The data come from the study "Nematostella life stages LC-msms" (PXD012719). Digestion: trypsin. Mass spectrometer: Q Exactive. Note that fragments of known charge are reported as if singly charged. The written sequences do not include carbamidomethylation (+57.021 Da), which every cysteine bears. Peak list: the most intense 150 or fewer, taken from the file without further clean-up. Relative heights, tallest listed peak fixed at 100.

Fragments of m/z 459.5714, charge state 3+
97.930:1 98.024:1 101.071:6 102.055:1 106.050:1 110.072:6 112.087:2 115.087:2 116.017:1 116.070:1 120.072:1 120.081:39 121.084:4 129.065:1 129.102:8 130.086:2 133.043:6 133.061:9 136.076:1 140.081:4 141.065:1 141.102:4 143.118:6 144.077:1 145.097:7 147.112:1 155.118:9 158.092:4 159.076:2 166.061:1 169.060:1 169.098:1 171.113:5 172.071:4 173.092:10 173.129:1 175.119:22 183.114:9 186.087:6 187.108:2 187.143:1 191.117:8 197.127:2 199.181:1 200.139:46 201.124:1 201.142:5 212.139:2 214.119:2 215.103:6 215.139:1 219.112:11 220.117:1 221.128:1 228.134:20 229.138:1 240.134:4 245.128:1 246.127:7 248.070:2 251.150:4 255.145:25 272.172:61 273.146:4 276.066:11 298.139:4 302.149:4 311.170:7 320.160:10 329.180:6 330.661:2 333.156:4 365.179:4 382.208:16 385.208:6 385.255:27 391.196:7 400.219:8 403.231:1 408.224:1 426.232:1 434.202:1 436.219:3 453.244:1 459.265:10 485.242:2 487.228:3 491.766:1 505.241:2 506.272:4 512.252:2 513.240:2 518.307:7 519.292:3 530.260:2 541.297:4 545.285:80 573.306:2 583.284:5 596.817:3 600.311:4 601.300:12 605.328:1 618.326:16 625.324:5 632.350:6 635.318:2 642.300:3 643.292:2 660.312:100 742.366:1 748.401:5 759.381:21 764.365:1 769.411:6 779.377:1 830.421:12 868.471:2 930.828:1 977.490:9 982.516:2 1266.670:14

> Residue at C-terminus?
Arginine, R.

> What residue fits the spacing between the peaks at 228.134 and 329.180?
gap=101.046; residue=threonine (T); residue mass=101.048

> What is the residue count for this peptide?
A total of 12 residues.

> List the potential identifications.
{"NITAFAVDCIPR": "99%"}

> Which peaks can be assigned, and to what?
  112.087 R-NH3 immonium
  120.081 F immonium
  121.084 F immonium isotope
  133.043 C(cam) immonium
  143.118 AV-CO internal
  145.097 TA-CO internal
  158.092 y1-NH3
  171.113 AV internal
  173.092 TA internal
  175.119 y1
  187.108 VD-CO internal
  187.143 IT-CO internal
  191.117 AF-CO internal
  197.127 IT-H2O internal
  200.139 a2
  201.142 a2 isotope
  215.103 VD internal
  215.139 IT internal
  219.112 AF internal
  220.117 AF internal isotope
  228.134 b2
  229.138 b2 isotope
  248.070 DC-CO internal
  255.145 y2-NH3
  272.172 y2
  273.146 y4++
  276.066 DC internal
  302.149 TAF-H2O internal
  311.170 b3-H2O
  320.160 TAF internal
  329.180 b3
  330.661 y5++
  382.208 b4-H2O
  385.255 y3
  391.196 TAFA internal
  400.219 b4
  530.260 b5-NH3
  545.285 y4
  600.311 b6-H2O
  601.300 b6-NH3
  618.326 b6
  642.300 y5-H2O
  643.292 y5-NH3
  660.312 y5
  759.381 y6
  830.421 y7
  977.490 y8